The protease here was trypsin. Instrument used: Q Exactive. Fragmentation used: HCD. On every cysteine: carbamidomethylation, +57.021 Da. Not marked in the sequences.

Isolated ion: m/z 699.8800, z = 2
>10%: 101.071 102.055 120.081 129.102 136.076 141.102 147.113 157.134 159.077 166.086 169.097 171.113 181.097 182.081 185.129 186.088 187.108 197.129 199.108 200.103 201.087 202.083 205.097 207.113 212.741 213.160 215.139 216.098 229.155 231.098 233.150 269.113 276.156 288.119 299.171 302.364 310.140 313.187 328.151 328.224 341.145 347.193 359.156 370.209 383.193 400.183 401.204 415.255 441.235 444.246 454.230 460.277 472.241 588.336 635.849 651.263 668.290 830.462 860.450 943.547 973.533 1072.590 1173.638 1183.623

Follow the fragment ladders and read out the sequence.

Precursor: m/z 699.8800; charge: 2+; neutral mass: 1397.745 Da.

y series, C-terminal residue first, counted from water plus a proton (19.018):
y1 147.113: +128.095 = K
y2 276.156: +129.043 = E
y3 347.193: +71.037 = A
y4 460.277: +113.084 = L/I
y5 588.336: +128.059 = Q
y7 830.462: +242.126 = a gap that could be E + L/I, or K + N
y8 943.547: +113.085 = L/I
y9 1072.590: +129.043 = E
y10 1173.638: +101.048 = T
From the last y ion to the whole peptide (MH+): 225.11 = a gap that could be P + Q

Putting the steps together: [gap 225.11]TEL[gap 242.126]QLAEK. This is not a full sequence. L is written for L/I.

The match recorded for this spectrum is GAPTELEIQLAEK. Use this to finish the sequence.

GAP accounts for the 225.11 gap (calc. 225.111).
EI accounts for the 242.126 gap (calc. 242.127).
Total: 1397.740 Da calculated, 1397.745 Da from the precursor.

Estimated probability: 0.99
Annotation: 101.071 a2 | 102.055 imm. E | 129.102 y1-H2O | 147.113 y1 | 276.156 y2 | 310.140 int(PTE-H2O) | 313.187 int(QLA) | 328.151 int(PTE) | 347.193 y3 | 441.235 int(PTEL) | 460.277 y4 | 588.336 y5 | 635.849 y11++ | 830.462 y7 | 943.547 y8 | 1072.590 y9 | 1173.638 y10